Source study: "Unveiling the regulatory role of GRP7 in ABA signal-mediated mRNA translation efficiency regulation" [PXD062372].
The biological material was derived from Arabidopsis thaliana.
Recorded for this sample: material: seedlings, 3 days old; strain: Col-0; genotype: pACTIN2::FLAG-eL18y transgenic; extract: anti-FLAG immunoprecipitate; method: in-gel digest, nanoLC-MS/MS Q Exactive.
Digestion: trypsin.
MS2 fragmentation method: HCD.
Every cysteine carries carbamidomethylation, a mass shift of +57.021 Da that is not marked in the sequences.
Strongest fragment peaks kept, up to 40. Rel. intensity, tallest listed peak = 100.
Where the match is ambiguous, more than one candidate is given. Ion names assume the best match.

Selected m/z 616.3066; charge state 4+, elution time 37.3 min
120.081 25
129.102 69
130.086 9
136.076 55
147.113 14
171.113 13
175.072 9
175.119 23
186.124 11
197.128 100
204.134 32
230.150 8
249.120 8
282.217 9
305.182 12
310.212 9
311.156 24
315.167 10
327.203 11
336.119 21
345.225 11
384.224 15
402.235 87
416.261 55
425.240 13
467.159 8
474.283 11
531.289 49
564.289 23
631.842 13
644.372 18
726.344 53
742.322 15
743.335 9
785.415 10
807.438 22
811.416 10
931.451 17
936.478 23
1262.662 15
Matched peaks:
- y1 +R, 175.12
- y3 +AV, 345.23
- y4 +A, 416.26
- y5 +D, 531.29
- y6 +I, 644.37
- y7 +Y, 807.44
- y8 +E, 936.48
- y11 2+ +PTK, 631.84
- y15 2+, 811.42
- b6, 742.32
- internal PTK, 327.20
- internal DGY, 336.12
- internal DGYM, 467.16
- immonium F, 120.08
- immonium Y, 136.08
Potential peptides:
* FKDGYMVSSGQPTKEYIDAAVR 0.90
Modifications: none | Calculated monoisotopic mass: 2461.1948 Da | Error: +1.0 ppm | Matched intensity: 38% | Bond coverage: 10 of 21 | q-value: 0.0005 | Precursor neutral mass: 2461.197 Da | Residues the ladder does not order: F1-M6, S8-Q11, P12-K14, A20-V21